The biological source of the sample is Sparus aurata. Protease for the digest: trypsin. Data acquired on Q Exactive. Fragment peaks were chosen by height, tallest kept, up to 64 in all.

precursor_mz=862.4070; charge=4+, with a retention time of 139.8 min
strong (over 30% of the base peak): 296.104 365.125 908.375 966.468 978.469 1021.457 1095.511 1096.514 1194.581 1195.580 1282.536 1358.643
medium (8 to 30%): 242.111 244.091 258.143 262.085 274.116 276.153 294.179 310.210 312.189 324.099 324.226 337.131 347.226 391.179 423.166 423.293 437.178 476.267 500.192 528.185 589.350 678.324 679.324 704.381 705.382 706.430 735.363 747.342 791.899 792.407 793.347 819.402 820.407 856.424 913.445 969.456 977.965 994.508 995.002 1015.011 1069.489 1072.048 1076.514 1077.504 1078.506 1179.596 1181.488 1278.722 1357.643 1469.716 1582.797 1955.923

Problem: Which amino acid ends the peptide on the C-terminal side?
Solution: Lysine [K].

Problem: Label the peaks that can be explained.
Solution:
* 276.153 = y2 +EK
* 391.179 = y3 +D
* 678.324 = y6 +TSV
* 793.347 = y7 +D
* 908.375 = y8 +D
* 1021.457 = y9 +I
* 1181.488 = y10 +C(cam)
* 1282.536 = y11 +T
* 310.210 = b3 +VPL
* 423.293 = b4 +L
* 1469.716 = b13
* 735.363 = b13(2+)
* 1582.797 = b14 +I
* 791.899 = b14(2+)
* 856.424 = b15(2+) +E
* 913.445 = b16(2+) +N
* 977.965 = b17(2+) +E
* 258.143 = y2-18
* 969.456 = b17-17(2+)
* 294.179 = int PIT-18
* 312.189 = int PIT
* 324.226 = int PLL
* 792.407 = b14(2+)+i
* 978.469 = b17(2+)+i

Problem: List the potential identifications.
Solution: VPLLASEDMREDLIENEPITC(cam)IDDTSVDEK [0.99]
Likely interfering peptide: GFC(cam)YVEFDDLESLK, 2+, precursor 861.39. Ions: y3 347.226, b3 365.125, y4 476.267, b4 528.185, y5 589.350, y6 704.381, y7 819.402, y8 966.468, y9 1095.511, y10 1194.581, y11 1357.643